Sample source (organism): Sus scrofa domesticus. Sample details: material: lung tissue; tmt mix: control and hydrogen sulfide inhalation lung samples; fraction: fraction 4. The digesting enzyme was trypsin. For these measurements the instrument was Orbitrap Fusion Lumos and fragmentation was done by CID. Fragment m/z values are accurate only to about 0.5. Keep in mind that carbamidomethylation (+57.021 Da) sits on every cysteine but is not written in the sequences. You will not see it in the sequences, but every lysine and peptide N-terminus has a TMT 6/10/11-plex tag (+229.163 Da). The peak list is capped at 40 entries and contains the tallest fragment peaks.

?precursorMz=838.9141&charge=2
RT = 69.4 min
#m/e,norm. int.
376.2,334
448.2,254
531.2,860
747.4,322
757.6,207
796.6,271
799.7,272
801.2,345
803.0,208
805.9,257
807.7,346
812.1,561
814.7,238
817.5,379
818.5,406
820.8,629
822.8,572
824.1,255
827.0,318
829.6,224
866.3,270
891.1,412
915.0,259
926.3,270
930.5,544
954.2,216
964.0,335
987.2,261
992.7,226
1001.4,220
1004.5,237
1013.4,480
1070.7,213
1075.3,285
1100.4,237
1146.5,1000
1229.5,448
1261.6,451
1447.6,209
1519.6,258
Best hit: WDAAQEAVESWR, probability 99%
Modified residues: only the fixed ones
Chemical formula: C72[13C]4H110N19[15N]O23
Calculated monoisotopic mass: 1675.8157 Da
Precursor mass error: -1.2 ppm
Intensity explained: 37%
Bonds covered: 9 of 11
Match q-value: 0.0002
Ion assignments:
1146.5,y10
531.2,b2
930.5,b6
1261.6,y11
1229.5,b9
801.2,b5
747.4,y6
1075.3,y9
448.2,y3
1004.5,y8
1100.4,b8
1001.4,b7